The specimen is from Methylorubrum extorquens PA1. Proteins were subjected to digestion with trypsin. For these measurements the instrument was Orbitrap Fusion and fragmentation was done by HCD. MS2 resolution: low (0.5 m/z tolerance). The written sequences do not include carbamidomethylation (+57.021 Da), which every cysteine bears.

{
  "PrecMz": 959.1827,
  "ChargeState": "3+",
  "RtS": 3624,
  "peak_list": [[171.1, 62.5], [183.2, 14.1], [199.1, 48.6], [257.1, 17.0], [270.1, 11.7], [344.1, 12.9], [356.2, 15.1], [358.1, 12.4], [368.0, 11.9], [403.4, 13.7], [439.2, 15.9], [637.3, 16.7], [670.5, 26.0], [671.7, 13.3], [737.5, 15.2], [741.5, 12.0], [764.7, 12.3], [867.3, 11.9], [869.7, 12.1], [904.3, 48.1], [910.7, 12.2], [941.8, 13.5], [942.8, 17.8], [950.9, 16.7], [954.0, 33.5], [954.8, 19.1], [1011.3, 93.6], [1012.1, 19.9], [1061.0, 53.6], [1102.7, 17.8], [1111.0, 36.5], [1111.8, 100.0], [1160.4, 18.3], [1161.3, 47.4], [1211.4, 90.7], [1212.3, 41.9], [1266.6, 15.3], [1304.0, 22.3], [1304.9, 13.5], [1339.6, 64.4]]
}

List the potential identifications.
VVAGQTVTVDVPVHFVNEDQAPGIKQK - 0.99

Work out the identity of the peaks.
a2 at 171.1, b2 at 199.1, y2-H2O at 257.1, b3 at 270.1, y3 at 403.4, b7-H2O at 637.3, y6 at 670.5, y13^2+ at 737.5, y7 at 741.5, y8 or y24^3+ at 869.7, y16^2+ at 904.3, b26^3+ at 910.7, y17^2+ at 954.0, y18^2+ at 1011.3, y19^2+ at 1061.0, y20^2+ at 1111.0, y21^2+ at 1160.4, y22^2+ at 1211.4, y23-NH3^2+ or y23-H2O^2+ at 1266.6, y24^2+ at 1304.0, y25^2+ at 1339.6

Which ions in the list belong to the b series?
b2, b3 and b26.

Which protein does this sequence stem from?
Large ribosomal subunit protein bL25 (rplY, A9W5L4), residues 97 to 123.

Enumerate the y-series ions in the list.
y3, y6, y7, y13, y16, y17, y18, y19, y20, y21, y22, y24 and y25.